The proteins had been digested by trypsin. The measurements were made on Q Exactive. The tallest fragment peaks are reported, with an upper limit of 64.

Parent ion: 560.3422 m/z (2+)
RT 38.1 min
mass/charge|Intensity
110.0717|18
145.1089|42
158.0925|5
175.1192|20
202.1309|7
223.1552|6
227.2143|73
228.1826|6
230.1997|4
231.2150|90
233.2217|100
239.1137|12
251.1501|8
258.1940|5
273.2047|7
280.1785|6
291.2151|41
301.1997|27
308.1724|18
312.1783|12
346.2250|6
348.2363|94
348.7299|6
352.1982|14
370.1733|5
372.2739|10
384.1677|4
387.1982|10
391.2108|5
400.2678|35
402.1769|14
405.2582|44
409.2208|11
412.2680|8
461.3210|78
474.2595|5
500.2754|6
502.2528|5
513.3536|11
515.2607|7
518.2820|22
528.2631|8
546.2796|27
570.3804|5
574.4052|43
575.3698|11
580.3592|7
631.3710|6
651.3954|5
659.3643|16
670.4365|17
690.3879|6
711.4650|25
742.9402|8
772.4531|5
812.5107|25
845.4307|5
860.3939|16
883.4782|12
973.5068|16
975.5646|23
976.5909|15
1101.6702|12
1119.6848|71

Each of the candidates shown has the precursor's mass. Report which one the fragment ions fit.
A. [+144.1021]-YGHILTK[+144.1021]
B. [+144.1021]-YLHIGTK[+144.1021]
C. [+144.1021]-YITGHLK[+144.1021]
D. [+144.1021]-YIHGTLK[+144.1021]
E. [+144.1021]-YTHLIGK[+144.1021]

E ([+144.1021]-YTHLIGK[+144.1021]). Matched b and y ions: 4 for A, 3 for B, 3 for C, 3 for D and 11 for E.

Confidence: 99%
Annotated peaks:
| m/z | ion |
|---|---|
| 110.0717 | H immonium |
| 145.1089 | tag ion |
| 273.2047 | y1-H2O |
| 280.1785 | a1 |
| 291.2151 | y1 |
| 308.1724 | b1 |
| 348.2363 | y2 |
| 352.1982 | internal THL |
| 391.2108 | b2-H2O |
| 409.2208 | b2 |
| 461.3210 | y3 |
| 518.2820 | a3 |
| 546.2796 | b3 |
| 574.4052 | y4 |
| 631.3710 | a4 |
| 659.3643 | b4 |
| 711.4650 | y5 |
| 772.4531 | b5 |
| 812.5107 | y6 |
| 1119.6848 | p |